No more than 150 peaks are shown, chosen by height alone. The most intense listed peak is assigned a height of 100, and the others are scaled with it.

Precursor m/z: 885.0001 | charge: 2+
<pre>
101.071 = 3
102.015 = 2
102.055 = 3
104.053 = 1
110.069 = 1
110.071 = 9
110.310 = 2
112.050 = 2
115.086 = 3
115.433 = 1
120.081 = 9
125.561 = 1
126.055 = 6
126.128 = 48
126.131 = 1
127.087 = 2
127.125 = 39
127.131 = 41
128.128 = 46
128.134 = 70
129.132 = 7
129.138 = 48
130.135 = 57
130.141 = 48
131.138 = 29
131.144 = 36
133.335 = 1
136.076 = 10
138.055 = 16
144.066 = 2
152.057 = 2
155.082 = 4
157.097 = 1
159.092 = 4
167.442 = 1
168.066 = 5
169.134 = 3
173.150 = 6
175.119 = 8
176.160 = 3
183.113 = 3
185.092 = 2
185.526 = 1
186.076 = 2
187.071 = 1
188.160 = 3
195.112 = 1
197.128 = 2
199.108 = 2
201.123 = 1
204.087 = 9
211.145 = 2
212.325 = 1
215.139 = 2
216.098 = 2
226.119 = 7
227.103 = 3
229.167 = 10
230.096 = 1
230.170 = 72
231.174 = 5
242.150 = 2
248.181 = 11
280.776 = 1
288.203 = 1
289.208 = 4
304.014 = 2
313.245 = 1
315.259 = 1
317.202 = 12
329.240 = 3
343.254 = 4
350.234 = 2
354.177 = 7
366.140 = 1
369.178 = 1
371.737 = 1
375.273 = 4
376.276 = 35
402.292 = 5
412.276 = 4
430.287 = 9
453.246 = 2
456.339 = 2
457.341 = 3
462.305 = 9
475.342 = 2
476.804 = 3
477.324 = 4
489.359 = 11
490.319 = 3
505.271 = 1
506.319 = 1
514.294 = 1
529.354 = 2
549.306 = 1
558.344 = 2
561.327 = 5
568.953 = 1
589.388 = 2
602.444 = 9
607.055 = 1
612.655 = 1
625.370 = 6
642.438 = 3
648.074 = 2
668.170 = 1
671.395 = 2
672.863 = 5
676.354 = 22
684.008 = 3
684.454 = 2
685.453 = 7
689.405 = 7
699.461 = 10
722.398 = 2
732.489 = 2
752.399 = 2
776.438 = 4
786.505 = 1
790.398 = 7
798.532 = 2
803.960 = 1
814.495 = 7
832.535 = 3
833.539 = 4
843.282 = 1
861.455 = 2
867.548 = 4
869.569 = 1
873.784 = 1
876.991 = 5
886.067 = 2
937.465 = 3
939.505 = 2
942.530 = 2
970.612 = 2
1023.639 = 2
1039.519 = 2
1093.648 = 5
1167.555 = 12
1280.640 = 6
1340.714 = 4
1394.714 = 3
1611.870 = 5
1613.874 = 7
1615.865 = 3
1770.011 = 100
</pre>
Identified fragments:
376.276 → y1 +K(+229.16)
489.359 → y2 +I
602.444 → y3 +I
832.535 → y5 +TE
1093.648 → y7 +NF
317.202 → b1 +(+229.16)-S
430.287 → b2 +I
561.327 → b3 +M
676.354 → b4 +D
790.398 → b5 +N
937.465 → b6 +F
1167.555 → b8 +TE
1280.640 → b9 +I
412.276 → b2-H2O
289.208 → a1
402.292 → a2
102.055 → Imm-E
104.053 → Imm-M
120.081 → Imm-F
230.170 → whole tag
126.128 → tag reporter
126.131 → tag reporter
127.125 → tag reporter
127.131 → tag reporter
128.128 → tag reporter
128.134 → tag reporter
129.132 → tag reporter
129.138 → tag reporter
130.135 → tag reporter
130.141 → tag reporter
131.138 → tag reporter
131.144 → tag reporter
231.174 → whole tag isotope
833.539 → y5 isotope
Top hit: (+229.16)-SIMDNFTEIIK(+229.16)
Match probability: 99%
Competing matches: none found
Modified residues: a TMT 6/10/11-plex tag on the N-terminus and a TMT 6/10/11-plex tag on K11 | Error: +0.6 ppm | Intensity explained: 61% | Backbone bonds with an ion: 9 of 10 | Protein: Mediator of RNA polymerase II transcription subunit 22 (MED22, Q15528) | Taxon: Homo sapiens | Observed mass: 1767.986 Da | Order not shown by the fragments: T7-E8

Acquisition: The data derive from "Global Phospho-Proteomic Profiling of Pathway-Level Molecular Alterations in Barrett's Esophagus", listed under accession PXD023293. The sample comes from Homo sapiens. Recorded for this sample: material: esophageal biopsy; multiplexed: Barrett's esophagus, paired adjacent normal and non-Barrett's control biopsies. The digesting enzyme was trypsin. Measured on Q Exactive HF-X. Fragment peaks have been charge-reduced to 1+ wherever their charge could be determined.